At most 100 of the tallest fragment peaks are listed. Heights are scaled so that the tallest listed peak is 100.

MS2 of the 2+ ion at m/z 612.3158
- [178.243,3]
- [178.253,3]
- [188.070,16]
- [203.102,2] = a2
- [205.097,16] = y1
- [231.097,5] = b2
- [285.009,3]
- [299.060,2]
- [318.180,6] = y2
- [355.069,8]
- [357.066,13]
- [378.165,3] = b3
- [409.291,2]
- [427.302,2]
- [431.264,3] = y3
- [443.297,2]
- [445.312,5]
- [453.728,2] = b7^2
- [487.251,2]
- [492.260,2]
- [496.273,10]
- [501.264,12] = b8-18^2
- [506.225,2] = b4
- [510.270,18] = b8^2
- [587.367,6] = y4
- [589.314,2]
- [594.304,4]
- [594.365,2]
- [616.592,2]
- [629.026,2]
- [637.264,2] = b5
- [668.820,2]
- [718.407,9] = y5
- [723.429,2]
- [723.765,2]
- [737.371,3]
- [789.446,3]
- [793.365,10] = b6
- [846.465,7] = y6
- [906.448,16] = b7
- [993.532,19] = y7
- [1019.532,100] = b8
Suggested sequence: TEFQMRLLW
Assignment confidence: 99%
Modifications: none; Formula: C57H86N14O14S; Theoretical neutral mass: 1222.6169 Da; Explained intensity: 71%; Measured neutral mass: 1222.617 Da

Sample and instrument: Sample source (organism): Homo sapiens. Recorded for this sample: material: CD34-enriched hematopoietic progenitor cells from mobilized blood; clinical group: benign (no hematological malignancy); extract: HLA class I peptides (W6/32 immunoaffinity); method: nano-LC-MS/MS, Orbitrap Fusion Lumos, CID, positive. No protease was added before measurement. Fragmentation mode: CID.